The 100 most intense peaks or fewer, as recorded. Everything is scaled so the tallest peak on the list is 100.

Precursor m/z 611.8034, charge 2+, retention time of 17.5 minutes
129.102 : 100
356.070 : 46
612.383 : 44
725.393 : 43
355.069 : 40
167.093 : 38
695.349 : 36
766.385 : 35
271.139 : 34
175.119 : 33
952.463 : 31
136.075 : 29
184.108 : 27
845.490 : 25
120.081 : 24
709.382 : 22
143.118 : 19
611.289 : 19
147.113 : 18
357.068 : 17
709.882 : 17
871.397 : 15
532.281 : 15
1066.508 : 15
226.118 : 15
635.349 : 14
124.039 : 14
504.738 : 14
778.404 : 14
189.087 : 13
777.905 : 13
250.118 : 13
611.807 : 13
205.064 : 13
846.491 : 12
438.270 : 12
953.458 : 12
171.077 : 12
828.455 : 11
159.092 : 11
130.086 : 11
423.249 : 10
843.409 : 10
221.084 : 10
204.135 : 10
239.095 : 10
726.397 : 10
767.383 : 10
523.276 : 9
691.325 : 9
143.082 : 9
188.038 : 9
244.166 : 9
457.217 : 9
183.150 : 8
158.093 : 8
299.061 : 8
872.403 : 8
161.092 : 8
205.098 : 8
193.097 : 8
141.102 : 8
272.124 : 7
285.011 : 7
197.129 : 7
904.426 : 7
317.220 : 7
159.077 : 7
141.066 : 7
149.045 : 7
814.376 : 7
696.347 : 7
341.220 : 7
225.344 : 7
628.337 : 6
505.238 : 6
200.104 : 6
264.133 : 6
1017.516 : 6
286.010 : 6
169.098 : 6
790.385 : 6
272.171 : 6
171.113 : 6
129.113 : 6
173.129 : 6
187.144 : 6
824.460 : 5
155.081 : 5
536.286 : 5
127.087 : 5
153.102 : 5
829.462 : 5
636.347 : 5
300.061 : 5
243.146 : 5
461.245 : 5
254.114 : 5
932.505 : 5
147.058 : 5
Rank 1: [Carbamidomethyl]-VNWAYATGQR
Probability correct: 85%
Other possibilities: nothing close
PTMs: carbamidomethylation on the N-terminus
Molecular formula: C54H79N17O16
Share of listed intensity explained: 29%
Residues whose order the peaks leave open: T7-Q9
Marked peaks: 175.119 y1 | 461.245 y4 | 532.281 y5 | 695.349 y6 | 766.385 y7 | 952.463 y8 | 1066.508 y9 | 271.139 b2 | 457.217 b3 | 691.325 b5 | 158.093 y1-NH3 | 254.114 b2-NH3 | 129.102 a1 | 243.146 a2 | 129.113 immonium R | 136.075 immonium Y | 159.092 immonium W | 696.347 y6 M+1 | 767.383 y7 M+1

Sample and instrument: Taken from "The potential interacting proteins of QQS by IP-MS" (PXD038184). Sampled organism(s): Arabidopsis thaliana. Sample details: material: anthers; time: flower stage 12-15; extract: immunoprecipitate. Enzyme: trypsin. The instrument in this experiment was LTQ; ions were fragmented by HCD.